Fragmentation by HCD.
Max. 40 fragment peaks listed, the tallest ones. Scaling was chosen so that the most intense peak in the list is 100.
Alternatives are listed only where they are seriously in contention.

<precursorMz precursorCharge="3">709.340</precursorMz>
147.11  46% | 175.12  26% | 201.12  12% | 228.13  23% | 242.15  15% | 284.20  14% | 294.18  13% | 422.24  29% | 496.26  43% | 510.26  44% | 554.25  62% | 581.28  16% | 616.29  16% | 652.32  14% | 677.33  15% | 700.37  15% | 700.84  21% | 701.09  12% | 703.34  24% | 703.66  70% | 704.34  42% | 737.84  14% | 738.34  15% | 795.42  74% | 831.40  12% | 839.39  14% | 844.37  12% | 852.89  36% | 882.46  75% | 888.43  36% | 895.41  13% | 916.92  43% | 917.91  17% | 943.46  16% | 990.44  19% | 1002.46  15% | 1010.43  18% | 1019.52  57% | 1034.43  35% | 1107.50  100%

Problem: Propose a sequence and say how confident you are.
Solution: RLNPTWNHPDQDTEAGFK [0.99]

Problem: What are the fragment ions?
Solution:
* 147.11 = y1
* 294.18 = y2
* 422.24 = y4
* 652.32 = y6
* 895.41 = y8
* 1010.43 = y9
* 1107.50 = y10
* 554.25 = y10(2+)
* 882.46 = b7
* 1019.52 = b8
* 510.26 = b8(2+)
* 616.29 = b10(2+)
* 737.84 = b12(2+)
* 852.89 = b14(2+)
* 888.43 = b15(2+)
* 916.92 = b16(2+)
* 990.44 = b17(2+)
* 844.37 = b14-17(2+)
* 703.34 = p-18(3+)
* 703.66 = p-17(3+)
* 228.13 = internal LN
* 738.34 = b12(2+) isotope

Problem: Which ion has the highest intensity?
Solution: What appears at m/z 1107.50 is y10, namely the last 10 residues (PDQDTEAGFK), charge 1+.

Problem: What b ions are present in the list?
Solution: b7, b8, b10, b12, b14, b15, b16 and b17.

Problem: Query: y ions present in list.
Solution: y1, y2, y4, y6, y8, y9 and y10.

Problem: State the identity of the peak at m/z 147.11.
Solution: The signal at m/z 147.11 is annotated y1: the last residue (K), charge 1+.